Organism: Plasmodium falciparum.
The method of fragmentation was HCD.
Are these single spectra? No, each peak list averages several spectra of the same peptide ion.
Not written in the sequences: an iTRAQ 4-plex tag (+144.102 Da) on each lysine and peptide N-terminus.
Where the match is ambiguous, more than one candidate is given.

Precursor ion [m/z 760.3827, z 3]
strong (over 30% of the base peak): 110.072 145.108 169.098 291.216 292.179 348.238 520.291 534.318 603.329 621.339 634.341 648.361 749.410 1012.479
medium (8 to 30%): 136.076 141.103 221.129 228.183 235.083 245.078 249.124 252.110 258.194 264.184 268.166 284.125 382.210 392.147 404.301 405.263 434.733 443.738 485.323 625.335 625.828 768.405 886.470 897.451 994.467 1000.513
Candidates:
* FLDTFEDPAVNHTNWGK (prob. 99%)
Modifications: only the fixed ones | Formula: C99[13C]6H151N25[15N]2O30 | Theoretical neutral mass: 2278.1262 Da | Order not shown by the fragments: P8-V10
Peaks accounted for: 110.072 = immonium H, 141.103 = int PA-CO, 145.108 = cleaved tag, 169.098 = int PA, 221.129 = int TF-CO, 245.078 = int ED, 249.124 = int TF, 252.110 = int NH, 264.184 = a1, 268.166 = int PAV, 284.125 = int DPA, 291.216 = y1, 292.179 = b1, 348.238 = y2, 382.210 = int PAVN, 392.147 = int FED, 405.263 = b2, 434.733 = y6-H2O^2+, 443.738 = y6^2+, 520.291 = b3, 534.318 = y3, 603.329 = b4-H2O, 621.339 = b4, 625.335 = y10-H2O^2+, 625.828 = y10-NH3^2+, 634.341 = y10^2+, 648.361 = y4, 749.410 = y5, 768.405 = b5, 886.470 = y6, 897.451 = b6, 1000.513 = y7, 1012.479 = b7